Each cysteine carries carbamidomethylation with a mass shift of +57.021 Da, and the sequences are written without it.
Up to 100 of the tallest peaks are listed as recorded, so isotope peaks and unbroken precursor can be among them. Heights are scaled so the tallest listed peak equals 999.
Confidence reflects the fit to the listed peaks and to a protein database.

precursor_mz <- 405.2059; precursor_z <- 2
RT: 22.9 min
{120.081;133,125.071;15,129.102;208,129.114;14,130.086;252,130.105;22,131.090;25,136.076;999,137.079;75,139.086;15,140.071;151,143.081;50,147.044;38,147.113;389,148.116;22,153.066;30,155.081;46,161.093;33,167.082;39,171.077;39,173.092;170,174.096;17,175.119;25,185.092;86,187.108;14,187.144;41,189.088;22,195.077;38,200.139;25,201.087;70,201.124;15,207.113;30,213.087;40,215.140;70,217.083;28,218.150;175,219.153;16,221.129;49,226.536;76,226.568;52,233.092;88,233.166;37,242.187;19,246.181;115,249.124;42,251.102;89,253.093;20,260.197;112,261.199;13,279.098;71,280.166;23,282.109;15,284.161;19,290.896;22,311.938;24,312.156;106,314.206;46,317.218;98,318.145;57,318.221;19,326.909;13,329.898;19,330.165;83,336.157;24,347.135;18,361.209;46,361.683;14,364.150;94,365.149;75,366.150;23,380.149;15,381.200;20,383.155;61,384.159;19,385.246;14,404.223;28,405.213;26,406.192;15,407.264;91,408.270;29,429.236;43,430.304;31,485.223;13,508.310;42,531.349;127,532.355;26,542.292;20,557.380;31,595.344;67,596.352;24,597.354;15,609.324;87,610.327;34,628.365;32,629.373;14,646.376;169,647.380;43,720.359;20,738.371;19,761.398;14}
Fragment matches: [(147.113, "y1 +K"), (246.181, "y2 +V"), (361.209, "y3 +D"), (609.324, "y5 +TF"), (738.371, "y6 +E"), (201.087, "b2 +AE"), (129.102, "y1-H2O"), (130.086, "y1-NH3"), (720.359, "y6-H2O"), (173.092, "a2"), (364.150, "internal-TFD"), (120.081, "immonium F"), (130.105, "y1-H2O isotope"), (131.090, "y1-NH3 isotope"), (148.116, "y1 isotope"), (174.096, "a2 isotope"), (610.327, "y5 isotope")]
Ranking: {"AETFDVK": 0.95}
Molecular formula: C36H56N8O13; Theoretical neutral mass: 808.3967 Da; Precursor mass error: +0.7 ppm; Explained intensity: 27%; Observed mass: 808.397 Da

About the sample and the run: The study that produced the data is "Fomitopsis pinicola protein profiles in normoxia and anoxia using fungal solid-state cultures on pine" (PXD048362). The sample originates from Fomitopsis pinicola. The sample was digested using trypsin. These spectra were measured on Orbitrap Exploris 480.